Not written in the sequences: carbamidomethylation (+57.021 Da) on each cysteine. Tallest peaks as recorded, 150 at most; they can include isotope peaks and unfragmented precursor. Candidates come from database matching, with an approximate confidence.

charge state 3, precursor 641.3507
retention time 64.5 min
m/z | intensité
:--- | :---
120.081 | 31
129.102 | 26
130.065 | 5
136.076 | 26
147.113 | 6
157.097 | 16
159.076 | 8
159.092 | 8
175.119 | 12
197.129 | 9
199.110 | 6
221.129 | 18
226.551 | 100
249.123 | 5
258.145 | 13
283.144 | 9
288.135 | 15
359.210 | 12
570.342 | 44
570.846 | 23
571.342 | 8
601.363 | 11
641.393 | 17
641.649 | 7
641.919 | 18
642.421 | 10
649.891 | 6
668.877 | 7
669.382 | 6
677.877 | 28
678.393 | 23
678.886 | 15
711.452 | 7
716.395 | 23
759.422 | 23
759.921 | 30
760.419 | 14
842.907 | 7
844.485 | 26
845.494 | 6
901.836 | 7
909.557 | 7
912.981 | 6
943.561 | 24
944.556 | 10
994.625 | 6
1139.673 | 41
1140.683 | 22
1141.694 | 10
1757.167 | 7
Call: VGTFYGGTPVVKDAELLR
Assignment confidence: 99%
Competing matches: nothing close
Share of listed intensity explained: 62%
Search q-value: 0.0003
Neutral mass: 1921.030 Da
Peak identities: y10^2 = 570.342, y10 = 1139.673, Imm-F = 120.081, y14^2 M+1 = 759.921, y13^2 = 677.877, Imm-Y = 136.076, y7 = 844.485, a2 = 129.102, y8 = 943.561, y10^2 M+1 = 570.846, y14^2 = 759.422, y6 = 716.395, y10 M+1 = 1140.683, internal TF-28 = 221.129, b2 = 157.097, y14^2 M+2 = 760.419, b3 = 258.145, y1 = 175.119, y5 = 601.363, y10 M+2 = 1141.694, internal PV = 197.129, internal GT = 159.076, y13-18^2 = 668.877, internal TP = 199.110, y13-18^2 M+1 = 669.382, y7 M+1 = 845.494, internal TF = 249.123

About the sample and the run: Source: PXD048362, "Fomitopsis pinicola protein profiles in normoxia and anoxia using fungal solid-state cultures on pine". Source organism: Fomitopsis pinicola. The peptides come from proteins digested with trypsin. Instrument for these spectra: Orbitrap Exploris 480.